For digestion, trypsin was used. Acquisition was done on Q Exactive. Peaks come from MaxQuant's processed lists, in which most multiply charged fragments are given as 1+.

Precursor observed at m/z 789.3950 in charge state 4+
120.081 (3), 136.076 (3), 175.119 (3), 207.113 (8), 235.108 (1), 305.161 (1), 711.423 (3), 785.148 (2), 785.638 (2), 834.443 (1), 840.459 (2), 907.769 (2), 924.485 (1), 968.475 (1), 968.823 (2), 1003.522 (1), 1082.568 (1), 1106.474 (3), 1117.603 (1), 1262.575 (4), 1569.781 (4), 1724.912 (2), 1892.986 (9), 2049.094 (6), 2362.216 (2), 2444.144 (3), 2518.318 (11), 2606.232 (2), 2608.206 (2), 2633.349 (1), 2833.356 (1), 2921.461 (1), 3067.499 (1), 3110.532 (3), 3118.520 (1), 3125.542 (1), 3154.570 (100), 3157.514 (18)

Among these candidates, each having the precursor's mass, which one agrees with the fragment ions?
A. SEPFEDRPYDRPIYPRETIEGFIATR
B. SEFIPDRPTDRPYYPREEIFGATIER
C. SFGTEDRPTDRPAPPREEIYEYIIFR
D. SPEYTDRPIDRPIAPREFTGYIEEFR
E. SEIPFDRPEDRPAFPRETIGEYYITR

SFGTEDRPTDRPAPPREEIYEYIIFR, labeled C. Matched b and y ions by option: 2 for A, 2 for B, 17 for C, 3 for D and 2 for E.

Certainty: firm
Peak labels: F immonium = 120.08, Y immonium = 136.08, y1 = 175.12, a2 = 207.11, b2 = 235.11, y2-NH3 = 305.16, y5 = 711.42, y6 = 840.46, y7 = 1003.52, y17 2+ = 1082.57, b10 = 1106.47, b11 = 1262.58, y13 = 1724.91, y15 = 1892.99, y16 = 2049.09, y19 = 2362.22, b21 = 2444.14, y20 = 2518.32, y21 = 2633.35, b24 = 2833.36, y25 = 3067.50, parent = 3154.57